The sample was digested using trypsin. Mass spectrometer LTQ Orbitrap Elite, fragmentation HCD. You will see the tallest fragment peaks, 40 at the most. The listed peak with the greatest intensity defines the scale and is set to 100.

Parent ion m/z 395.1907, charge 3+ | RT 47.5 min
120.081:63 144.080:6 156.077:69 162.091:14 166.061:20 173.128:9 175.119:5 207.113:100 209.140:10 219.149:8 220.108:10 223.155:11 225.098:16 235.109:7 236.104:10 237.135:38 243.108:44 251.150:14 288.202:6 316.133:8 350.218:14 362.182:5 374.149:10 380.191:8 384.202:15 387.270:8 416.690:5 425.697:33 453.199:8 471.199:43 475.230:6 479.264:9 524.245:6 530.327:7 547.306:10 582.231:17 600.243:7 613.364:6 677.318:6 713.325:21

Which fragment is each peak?
y1 = 156.077, y2 = 243.108, y3 = 374.149, y4 = 471.199, y4++ = 236.104, y5 = 600.243, y6 = 713.325, y7++ = 425.697, y8++ = 475.230, b2 = 235.109, y2-H2O = 225.098, y5-H2O = 582.231, y7-H2O++ = 416.690, a2 = 207.113, internal VH-CO = 209.140, internal HL-CO = 223.155, internal VH = 237.135, internal HL = 251.150, internal PMS = 316.133, internal VHL = 350.218, internal HLE-H2O = 362.182, internal HLE = 380.191, internal FVH = 384.202, internal VHLE = 479.264, Imm-F = 120.081

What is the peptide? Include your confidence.
SFVHLEPMSH 99%

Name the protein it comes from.
Alpha-2-macroglobulin (A2M, P01023), residues 457 to 466.

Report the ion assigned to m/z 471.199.
Ion: y4. m/z: 471.199. Corresponds to the last 4 residues (PMSH), charge 1+.

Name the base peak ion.
m/z 207.113 is due to a2, that is, the first 2 residues (SF), charge 1+, minus CO.